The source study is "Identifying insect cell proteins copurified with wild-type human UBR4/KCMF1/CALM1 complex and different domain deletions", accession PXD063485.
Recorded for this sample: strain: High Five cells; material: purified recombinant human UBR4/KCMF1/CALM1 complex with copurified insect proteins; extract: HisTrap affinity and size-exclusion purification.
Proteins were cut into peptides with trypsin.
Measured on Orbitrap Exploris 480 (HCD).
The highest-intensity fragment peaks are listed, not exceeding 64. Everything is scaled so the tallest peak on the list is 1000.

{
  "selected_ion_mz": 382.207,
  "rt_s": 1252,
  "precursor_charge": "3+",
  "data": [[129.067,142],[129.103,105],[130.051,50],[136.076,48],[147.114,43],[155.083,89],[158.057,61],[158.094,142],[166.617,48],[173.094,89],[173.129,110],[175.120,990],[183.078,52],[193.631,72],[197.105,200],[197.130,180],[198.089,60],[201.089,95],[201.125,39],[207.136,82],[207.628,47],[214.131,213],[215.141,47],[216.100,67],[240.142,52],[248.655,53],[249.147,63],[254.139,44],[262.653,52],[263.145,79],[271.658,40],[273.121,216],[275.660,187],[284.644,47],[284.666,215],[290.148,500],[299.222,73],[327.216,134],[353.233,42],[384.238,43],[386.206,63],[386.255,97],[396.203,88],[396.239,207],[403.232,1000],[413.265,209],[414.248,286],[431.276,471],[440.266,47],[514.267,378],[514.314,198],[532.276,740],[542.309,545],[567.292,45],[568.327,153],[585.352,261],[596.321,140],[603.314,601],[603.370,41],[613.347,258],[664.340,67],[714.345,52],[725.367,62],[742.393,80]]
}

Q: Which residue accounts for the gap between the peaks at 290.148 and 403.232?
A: For a gap of 113.084, the match is leucine or isoleucine (L/I), with residue mass 113.084.

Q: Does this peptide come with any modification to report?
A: The answer is no.

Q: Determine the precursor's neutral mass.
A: Result 1143.599 Da; calc: (m/z − 1.00728) × 3.

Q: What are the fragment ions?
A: {"y1 +R": 175.120, "y2 +D": 290.148, "y3 +I": 403.232, "y4 +E": 532.276, "y5 +A": 603.314, "b2 +GR": 214.131, "b3 +L": 327.216, "b4 +S": 414.248, "b4^2": 207.628, "b5 +Q": 542.309, "b5^2": 271.658, "b6 +A": 613.347, "b7 +E": 742.393, "y1-17": 158.094, "y2-17": 273.121, "y3-17": 386.206, "y4-18": 514.267, "y6-17": 714.345, "b2-17": 197.105, "b4-18": 396.239, "b5-18^2": 262.653, "b5-17^2": 263.145, "b6-17": 596.321, "b7-17": 725.367, "a3": 299.222, "a4": 386.255, "a5": 514.314, "a6": 585.352, "int. AE-28": 173.094, "int. LS-28": 173.129, "int. AE-18": 183.078, "int. SQ-18": 198.089, "int. AE": 201.089, "int. LS": 201.125, "int. SQ": 216.100}

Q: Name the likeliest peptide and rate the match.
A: GRLSQAEIDR
Match confidence: near certain, 99%

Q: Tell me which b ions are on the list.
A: b2, b3, b4, b5, b6 and b7.

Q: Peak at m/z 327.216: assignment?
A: The ion b3 gives the peak at m/z 327.216; it corresponds to the first 3 residues (GRL), charge 1+.

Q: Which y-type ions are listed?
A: y1, y2, y3, y4 and y5.

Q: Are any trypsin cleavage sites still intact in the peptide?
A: 1; cleavage was missed after R2.